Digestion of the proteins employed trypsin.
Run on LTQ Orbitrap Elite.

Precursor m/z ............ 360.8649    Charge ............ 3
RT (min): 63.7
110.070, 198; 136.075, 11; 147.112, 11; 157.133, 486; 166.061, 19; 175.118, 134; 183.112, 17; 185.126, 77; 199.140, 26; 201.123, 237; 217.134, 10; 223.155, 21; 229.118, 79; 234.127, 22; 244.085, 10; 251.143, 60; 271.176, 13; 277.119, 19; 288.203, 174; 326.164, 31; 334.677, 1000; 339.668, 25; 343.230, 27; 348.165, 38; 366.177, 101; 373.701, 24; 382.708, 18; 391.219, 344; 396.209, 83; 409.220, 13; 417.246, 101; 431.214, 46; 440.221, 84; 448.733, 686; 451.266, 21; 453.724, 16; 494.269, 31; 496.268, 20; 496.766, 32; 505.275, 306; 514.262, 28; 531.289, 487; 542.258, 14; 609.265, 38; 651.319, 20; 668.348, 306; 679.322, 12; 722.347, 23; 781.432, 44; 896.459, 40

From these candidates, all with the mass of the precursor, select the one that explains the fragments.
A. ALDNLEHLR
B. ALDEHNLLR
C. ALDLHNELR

Candidate C, ALDLHNELR. b and y ions matched in the spectrum: 8 for A, 8 for B and 12 for C.

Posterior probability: 99%
Peak identities: 110.070 = imm H | 157.133 = a2 | 175.118 = y1 | 185.126 = b2 | 201.123 = int(LD-CO) | 229.118 = int(LD) | 271.176 = y2-NH3 | 288.203 = y2 | 326.164 = y5-NH3++ | 334.677 = y5++ | 366.177 = int(DLH) | 382.708 = y6-NH3++ | 391.219 = y6++ | 417.246 = y3 | 440.221 = y7-NH3++ | 448.733 = y7++ | 496.268 = y8-H2O++ | 496.766 = y8-NH3++ | 505.275 = y8++ | 514.262 = y4-NH3 | 531.289 = y4 | 651.319 = y5-NH3 | 668.348 = y5 | 781.432 = y6 | 896.459 = y7